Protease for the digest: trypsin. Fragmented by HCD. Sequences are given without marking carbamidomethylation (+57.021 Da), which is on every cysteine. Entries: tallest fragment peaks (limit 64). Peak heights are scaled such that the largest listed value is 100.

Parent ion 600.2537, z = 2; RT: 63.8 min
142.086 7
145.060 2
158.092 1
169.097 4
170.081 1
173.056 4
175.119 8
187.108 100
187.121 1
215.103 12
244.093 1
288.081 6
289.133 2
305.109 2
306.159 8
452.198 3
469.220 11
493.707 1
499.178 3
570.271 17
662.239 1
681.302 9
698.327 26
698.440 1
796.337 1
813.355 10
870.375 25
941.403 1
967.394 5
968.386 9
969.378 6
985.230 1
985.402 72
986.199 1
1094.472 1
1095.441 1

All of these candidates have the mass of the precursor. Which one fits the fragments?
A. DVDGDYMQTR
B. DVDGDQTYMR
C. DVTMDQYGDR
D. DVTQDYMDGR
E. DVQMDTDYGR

Answer: B (DVDGDQTYMR). Matched fragment ions of the b and y series: 6 for A, 9 for B, 3 for C, 3 for D and 3 for E.

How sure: 0.99
Peak labels: a2 = 187.108, y8 = 985.402, y5 = 698.327, y7 = 870.375, y4 = 570.271, b2 = 215.103, y3 = 469.220, y6 = 813.355, y5-17 = 681.302, y2 = 306.159, y1 = 175.119, int. DGD = 288.081, y8-18 = 967.394, int. DG = 173.056, y3-17 = 452.198, y2-17 = 289.133, int. DG-28 = 145.060, int. DQ = 244.093, y1-17 = 158.092